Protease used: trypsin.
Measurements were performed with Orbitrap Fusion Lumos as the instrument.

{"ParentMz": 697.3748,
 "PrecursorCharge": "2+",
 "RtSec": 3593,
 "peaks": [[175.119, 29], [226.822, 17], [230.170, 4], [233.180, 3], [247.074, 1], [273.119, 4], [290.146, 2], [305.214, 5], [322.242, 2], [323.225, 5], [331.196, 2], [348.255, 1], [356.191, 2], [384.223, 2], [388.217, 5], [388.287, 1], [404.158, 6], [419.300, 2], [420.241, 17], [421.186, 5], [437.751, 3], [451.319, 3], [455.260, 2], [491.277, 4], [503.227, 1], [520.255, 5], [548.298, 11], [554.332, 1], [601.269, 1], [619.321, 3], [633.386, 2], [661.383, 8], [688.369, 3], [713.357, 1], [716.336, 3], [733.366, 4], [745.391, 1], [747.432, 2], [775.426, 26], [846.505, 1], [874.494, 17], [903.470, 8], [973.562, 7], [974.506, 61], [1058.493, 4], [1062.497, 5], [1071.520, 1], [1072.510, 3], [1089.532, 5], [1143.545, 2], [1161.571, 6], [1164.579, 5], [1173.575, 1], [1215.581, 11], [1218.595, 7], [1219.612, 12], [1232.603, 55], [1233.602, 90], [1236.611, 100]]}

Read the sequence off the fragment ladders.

Taking the precursor at m/z 697.3748 with its charge of 2+, we get a neutral mass of 1392.735 Da.

y ions in order from the C-terminus, measured from water plus a proton (19.018):
y1 175.119: +156.101 = R
y2 290.146: +115.027 = D
y3 421.186: +131.040 = M
y4 520.255: +99.069 = V
y5 619.321: +99.066 = V
y6 733.366: +114.045 = N
y8 903.470: +170.104 = a gap consistent with A + V, or G + L/I
y9 974.506: +71.036 = A
Between the last y ion and the whole peptide (MH+): 419.24 = D with the terminal +304.21

b ladder, read from the N-terminal end, beginning with a proton (1.007):
b1 420.241: +419.234 = D with the terminal +304.21
b2 491.277: +71.036 = A
b3 548.298: +57.021 = G
b4 661.383: +113.085 = L/I
b5 775.426: +114.043 = N
b6 874.494: +99.068 = V
b7 973.562: +99.068 = V
How far from the last b ion to MH+ minus water? 402.17 = an unread stretch

The matched peptide is (tmtpro)-DAGLNVVMDR, calculated mass 1392.736 Da. The masses do not tell L from I, so that choice is not read from the ladders.

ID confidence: secure
Identified fragments:
- y1, 175.119
- y2, 290.146
- y3, 421.186
- y4, 520.255
- y5, 619.321
- y6, 733.366
- y8, 903.470
- y9, 974.506
- b1, 420.241
- b2, 491.277
- b3, 548.298
- b4, 661.383
- b5, 775.426
- b6, 874.494
- b7, 973.562
- y2-17, 273.119
- y3-17, 404.158
- y4-17, 503.227
- y6-17, 716.336
- a4, 633.386
- a5, 747.432
- a6, 846.505
- prec-18^2, 688.369
- int(AGLN), 356.191
- int(GLNV), 384.223
- tag ion, 305.214